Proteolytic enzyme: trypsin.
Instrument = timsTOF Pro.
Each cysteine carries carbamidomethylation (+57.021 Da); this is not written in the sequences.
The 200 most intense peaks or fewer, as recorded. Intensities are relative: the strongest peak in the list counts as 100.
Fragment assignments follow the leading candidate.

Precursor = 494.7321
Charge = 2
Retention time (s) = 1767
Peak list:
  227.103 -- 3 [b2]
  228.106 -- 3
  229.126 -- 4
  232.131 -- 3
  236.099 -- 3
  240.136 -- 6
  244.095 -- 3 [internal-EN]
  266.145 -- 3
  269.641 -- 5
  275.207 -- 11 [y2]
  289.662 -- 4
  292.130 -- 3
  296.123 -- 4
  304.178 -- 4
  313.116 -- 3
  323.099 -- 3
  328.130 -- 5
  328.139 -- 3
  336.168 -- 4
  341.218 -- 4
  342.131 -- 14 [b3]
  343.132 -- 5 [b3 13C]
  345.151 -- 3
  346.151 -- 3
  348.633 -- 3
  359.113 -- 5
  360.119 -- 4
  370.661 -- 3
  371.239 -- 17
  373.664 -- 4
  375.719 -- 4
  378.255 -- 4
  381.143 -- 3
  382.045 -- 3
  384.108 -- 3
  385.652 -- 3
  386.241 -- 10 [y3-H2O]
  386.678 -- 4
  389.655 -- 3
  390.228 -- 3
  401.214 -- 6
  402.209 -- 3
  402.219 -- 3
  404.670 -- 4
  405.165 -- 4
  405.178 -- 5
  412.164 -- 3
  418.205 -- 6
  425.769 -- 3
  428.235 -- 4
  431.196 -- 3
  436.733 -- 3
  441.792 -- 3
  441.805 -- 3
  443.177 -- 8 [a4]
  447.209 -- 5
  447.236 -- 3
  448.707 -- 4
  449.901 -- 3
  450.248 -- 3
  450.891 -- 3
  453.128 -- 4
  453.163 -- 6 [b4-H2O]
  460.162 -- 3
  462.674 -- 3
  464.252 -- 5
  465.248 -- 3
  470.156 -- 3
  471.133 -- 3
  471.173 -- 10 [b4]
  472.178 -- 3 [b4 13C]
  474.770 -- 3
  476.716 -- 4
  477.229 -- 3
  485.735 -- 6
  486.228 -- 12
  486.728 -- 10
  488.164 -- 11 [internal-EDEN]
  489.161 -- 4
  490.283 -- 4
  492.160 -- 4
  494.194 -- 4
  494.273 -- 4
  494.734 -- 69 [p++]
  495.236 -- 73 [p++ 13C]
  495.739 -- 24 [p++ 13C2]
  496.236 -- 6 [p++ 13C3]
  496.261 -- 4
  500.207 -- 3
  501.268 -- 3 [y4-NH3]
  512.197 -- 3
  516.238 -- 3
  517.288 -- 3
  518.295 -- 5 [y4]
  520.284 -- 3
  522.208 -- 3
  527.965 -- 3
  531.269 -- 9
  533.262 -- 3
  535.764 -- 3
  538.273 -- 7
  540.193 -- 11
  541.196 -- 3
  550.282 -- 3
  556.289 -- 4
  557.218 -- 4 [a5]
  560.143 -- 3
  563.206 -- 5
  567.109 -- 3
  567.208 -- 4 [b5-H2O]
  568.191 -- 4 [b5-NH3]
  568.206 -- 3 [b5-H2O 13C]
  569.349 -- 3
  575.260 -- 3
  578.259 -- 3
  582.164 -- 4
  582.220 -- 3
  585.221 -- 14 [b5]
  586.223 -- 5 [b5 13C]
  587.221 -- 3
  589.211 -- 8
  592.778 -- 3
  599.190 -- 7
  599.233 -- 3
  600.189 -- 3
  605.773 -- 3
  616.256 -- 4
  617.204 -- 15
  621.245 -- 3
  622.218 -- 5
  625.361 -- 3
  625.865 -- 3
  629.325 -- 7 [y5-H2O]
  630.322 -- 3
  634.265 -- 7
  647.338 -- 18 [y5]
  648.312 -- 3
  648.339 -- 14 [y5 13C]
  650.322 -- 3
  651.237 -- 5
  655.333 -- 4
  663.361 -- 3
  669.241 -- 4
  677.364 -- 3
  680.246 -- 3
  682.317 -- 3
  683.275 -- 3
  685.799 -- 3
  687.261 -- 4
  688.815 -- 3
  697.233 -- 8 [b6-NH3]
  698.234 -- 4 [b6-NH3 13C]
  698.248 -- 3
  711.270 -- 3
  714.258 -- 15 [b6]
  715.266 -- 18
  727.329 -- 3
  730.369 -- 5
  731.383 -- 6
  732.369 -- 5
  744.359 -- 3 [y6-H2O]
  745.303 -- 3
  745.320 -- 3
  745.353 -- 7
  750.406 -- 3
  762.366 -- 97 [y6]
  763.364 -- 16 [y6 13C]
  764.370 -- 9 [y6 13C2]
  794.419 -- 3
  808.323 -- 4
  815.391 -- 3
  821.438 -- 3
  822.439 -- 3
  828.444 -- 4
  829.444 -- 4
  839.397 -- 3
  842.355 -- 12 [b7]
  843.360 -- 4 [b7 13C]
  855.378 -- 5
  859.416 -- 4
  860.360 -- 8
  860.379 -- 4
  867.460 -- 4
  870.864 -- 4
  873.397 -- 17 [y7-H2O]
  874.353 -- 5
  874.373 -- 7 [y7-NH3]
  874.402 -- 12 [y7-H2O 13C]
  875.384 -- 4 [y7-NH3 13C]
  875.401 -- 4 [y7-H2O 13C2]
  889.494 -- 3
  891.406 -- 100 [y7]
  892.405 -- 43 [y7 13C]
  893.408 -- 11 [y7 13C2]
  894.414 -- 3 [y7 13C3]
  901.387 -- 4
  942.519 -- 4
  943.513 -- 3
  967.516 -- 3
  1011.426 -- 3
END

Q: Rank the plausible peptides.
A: PEDENEKK, 99%

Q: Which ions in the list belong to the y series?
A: y2, y4, y5, y6 and y7.

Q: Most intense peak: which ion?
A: mz=891.406; ion=y7; description=the last 7 residues (EDENEKK), charge 1+